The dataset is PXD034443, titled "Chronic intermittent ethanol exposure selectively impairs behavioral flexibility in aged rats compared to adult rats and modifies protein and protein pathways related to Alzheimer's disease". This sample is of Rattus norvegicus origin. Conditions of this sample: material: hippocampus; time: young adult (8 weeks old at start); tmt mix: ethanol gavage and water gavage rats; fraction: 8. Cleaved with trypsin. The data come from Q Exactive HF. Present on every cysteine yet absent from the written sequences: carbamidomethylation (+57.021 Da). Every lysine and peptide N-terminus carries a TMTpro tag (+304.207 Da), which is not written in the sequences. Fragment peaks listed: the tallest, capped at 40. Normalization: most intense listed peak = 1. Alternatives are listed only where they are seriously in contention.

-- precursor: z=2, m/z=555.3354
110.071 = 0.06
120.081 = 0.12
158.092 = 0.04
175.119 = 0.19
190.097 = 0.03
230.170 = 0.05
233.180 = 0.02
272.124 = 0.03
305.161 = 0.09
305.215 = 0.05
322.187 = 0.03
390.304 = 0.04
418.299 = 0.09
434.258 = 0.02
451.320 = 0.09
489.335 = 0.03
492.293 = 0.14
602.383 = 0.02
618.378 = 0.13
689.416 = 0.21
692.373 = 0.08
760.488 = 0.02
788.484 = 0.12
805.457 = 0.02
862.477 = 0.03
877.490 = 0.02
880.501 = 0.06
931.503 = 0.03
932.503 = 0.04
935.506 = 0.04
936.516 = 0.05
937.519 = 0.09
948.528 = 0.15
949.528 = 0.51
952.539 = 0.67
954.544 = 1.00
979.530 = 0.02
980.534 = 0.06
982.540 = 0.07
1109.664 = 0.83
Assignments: 175.119 = y_1 +R, 322.187 = y_2 +F, 492.293 = y_4 +AV, 692.373 = y_6 +AE, 418.299 = b_1 +I, 489.335 = b_2 +A, 618.378 = b_3 +E, 689.416 = b_4 +A, 788.484 = b_5 +V, 158.092 = y_1-NH3, 305.161 = y_2-NH3, 390.304 = a_1, 760.488 = a_5, 1109.664 = precursor, 272.124 = int AEA, 120.081 = imm. F, 305.215 = intact tag
Candidates: {"IAEAVFR": "99%"}
Modified residues: only the fixed ones | Elemental formula: C45[13C]7H85N11[15N]2O13 | Share of listed intensity explained: 42% | Backbone bonds with an ion: 6 of 6 | Peptide ends: one end was not made by the enzyme